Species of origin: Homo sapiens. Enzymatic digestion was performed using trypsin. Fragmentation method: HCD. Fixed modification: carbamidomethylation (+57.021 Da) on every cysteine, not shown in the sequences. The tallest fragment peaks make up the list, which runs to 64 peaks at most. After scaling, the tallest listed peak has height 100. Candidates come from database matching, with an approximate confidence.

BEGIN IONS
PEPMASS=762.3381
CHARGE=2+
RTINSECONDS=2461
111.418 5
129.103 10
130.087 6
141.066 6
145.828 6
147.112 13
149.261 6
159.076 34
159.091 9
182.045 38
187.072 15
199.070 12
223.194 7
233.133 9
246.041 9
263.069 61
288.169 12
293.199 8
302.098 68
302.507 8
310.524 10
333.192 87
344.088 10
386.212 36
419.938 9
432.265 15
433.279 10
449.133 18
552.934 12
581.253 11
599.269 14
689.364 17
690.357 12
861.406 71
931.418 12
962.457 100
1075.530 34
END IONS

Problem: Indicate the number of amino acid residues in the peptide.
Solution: It has 13 residues.

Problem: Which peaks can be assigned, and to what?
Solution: 147.112 [y(1)]; 333.192 [y(2)]; 432.265 [y(3)]; 689.364 [y(5)]; 861.406 [y(7)]; 962.457 [y(8)]; 1075.530 [y(9)]; 187.072 [b(2)]; 302.098 [b(3)]; 449.133 [b(4)]; 129.103 [y(1)-H2O]; 130.087 [y(1)-NH3]; 599.269 [b(6)-CH4SO]; 159.076 [a(2)]; 263.069 [int DM[+15.9949]]; 159.091 [imm. W]

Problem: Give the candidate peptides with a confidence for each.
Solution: DADM[+15.9949]LTGDEQVWK
Assignment confidence: high

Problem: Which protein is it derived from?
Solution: Histone-lysine N-methyltransferase SMYD3 (SMYD3, Q9H7B4), residues 272 to 284.

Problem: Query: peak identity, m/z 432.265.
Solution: The ion at m/z 432.265 is y(3), corresponding to the last 3 residues (VWK), charge 1+.

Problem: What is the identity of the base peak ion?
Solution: m/z 962.457 is assigned as y(8), that is, the last 8 residues (TGDEQVWK), charge 1+.

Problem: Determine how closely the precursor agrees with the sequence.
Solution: Calculation gives m/z 762.3378, hence an error of +0.4 ppm.